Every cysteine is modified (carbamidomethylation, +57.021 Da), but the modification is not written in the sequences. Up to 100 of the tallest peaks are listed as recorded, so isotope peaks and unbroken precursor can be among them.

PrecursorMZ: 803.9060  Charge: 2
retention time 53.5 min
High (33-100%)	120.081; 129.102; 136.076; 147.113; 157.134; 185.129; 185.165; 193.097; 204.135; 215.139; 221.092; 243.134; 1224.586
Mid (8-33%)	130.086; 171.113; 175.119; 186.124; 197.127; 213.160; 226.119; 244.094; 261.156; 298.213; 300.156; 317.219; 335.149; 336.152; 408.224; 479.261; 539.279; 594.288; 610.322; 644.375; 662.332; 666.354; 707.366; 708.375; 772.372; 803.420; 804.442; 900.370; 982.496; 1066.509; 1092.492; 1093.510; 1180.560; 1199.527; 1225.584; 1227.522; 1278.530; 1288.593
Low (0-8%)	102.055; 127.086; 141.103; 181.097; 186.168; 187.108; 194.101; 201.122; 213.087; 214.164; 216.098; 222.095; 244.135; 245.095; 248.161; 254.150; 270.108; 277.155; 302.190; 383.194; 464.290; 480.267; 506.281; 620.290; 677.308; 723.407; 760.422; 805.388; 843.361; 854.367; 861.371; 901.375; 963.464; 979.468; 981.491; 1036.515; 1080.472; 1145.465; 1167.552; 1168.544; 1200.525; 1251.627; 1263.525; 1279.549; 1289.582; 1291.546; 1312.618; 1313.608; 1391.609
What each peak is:
  147.113 y1 +K
  261.156 y2 +N
  408.224 y3 +F
  479.261 y4 +A
  594.288 y5 +D
  707.366 y6 +I
  1066.509 y10
  1180.560 y11 +N
  185.129 b2 +AL
  298.213 b3 +L
  129.102 y1-H2O
  130.086 y1-NH3
  610.322 b6-H2O
  157.134 a2
  300.156 internal IDA
  102.055 imm E
  120.081 imm F
  480.267 y4 13C
Peptide call: ALLENSGSQIDAFNK
Est. probability: 0.99
PTMs: none
Molecular formula: C69H111N19O25
Error: -1.5 ppm
Share of listed intensity explained: 27%
Source protein: Ribulose-1,5-bisphosphate carboxylase/oxygenase small subunit N-methyltransferase I (rbcMT, B5Y418)
Organism: Phaeodactylum tricornutum
Measured neutral mass: 1605.797 Da
Residues whose order the peaks leave open: A1-L2, S6-Q9

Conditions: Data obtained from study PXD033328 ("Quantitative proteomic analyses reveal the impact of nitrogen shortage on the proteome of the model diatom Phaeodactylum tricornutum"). Sampled organism(s): Phaeodactylum tricornutum. Sample details: strain: Pt1 CCMP2561; material: cells; time: 7 days. Digestion was done with trypsin. MS/MS on Q Exactive HF, fragmentation by HCD.